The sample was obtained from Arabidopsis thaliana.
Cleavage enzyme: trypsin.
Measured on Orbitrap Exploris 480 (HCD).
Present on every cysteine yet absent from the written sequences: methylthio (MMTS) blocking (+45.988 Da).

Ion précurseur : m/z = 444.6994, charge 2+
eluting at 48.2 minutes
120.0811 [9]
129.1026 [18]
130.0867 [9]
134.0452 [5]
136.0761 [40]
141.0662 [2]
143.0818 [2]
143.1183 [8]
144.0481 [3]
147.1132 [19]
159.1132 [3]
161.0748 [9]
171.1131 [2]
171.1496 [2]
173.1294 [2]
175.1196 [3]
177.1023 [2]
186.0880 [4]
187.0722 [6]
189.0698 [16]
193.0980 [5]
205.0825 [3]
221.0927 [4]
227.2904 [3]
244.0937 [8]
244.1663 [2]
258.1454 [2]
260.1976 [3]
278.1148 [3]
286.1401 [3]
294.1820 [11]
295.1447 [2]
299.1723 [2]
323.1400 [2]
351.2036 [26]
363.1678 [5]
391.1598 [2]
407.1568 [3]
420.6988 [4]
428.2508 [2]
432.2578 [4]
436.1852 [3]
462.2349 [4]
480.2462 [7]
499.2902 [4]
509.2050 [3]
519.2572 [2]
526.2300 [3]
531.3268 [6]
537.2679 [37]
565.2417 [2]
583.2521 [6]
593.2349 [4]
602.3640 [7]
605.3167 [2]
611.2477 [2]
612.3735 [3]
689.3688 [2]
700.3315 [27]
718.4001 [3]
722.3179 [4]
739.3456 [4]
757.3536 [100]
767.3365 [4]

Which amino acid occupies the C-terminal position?
Lysine, K.

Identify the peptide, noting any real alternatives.
MGYGEGFK 99%

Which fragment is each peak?
- imm(F), 120.0811
- y1-H2O, 129.1026
- y1-NH3, 130.0867
- imm(Y), 136.0761
- y1, 147.1132
- a2, 161.0748
- int. GE, 187.0722
- b2, 189.0698
- int. GY-CO, 193.0980
- int. GY, 221.0927
- int. GEG, 244.0937
- int. GYG, 278.1148
- y2, 294.1820
- y3, 351.2036
- int. GEGF, 391.1598
- int. GYGE, 407.1568
- precursor-NH3²⁺, 436.1852
- y4-H2O, 462.2349
- y4, 480.2462
- y5-H2O, 519.2572
- y5, 537.2679
- y6, 700.3315
- y7-H2O, 739.3456
- y7, 757.3536

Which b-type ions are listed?
b2.

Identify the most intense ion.
The ion y7 gives the peak at m/z 757.3536; it corresponds to the last 7 residues (GYGEGFK), charge 1+.

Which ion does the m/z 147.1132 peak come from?
The peak at m/z 147.1132 is the ion y1, which here means the last residue (K), charge 1+.